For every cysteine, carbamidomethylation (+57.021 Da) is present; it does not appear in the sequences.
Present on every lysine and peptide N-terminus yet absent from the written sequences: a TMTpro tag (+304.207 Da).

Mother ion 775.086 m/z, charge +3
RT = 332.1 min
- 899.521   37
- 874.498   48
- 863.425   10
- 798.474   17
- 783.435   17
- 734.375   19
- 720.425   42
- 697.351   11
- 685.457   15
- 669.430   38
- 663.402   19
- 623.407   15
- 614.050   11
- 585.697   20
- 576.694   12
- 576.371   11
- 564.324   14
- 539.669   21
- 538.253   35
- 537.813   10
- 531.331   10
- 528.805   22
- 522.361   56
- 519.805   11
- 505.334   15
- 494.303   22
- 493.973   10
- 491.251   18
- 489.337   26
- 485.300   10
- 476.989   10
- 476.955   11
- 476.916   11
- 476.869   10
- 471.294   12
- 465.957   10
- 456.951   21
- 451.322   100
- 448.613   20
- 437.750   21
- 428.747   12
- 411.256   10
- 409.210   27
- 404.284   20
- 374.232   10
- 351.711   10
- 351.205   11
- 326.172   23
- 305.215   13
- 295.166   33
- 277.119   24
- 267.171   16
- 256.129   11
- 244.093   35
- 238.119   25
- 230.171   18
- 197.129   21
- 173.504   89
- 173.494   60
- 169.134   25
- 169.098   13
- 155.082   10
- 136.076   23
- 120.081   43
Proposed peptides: {"VTASGPGLSAYGVPASLPVEF": "90%"}
Modifications: only the fixed ones | Calculated monoisotopic mass: 2322.2432 Da | Protein match: Filamin-B (Flnb, Q80X90) | Location: 1520-1540 | Neutral mass: 2322.236 Da | Specificity: one end was not made by the enzyme | Order not fixed by the main ion series: P6-G7, L8-L17, P18-F21
Ion assignments: 491.251 y4, 404.284 b1 +V, 505.334 b2 +T, 576.371 b3 +A, 663.402 b4 +S, 720.425 b5 +G, 874.498 b7 +PG, 277.119 y2-H2O, 120.081 immonium F, 136.076 immonium Y, 305.215 intact tag

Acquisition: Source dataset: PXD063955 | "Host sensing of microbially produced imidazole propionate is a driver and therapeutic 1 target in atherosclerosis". The biological material was derived from Mus musculus. Proteins were digested with trypsin. Recorded with HCD fragmentation (instrument: Orbitrap Fusion).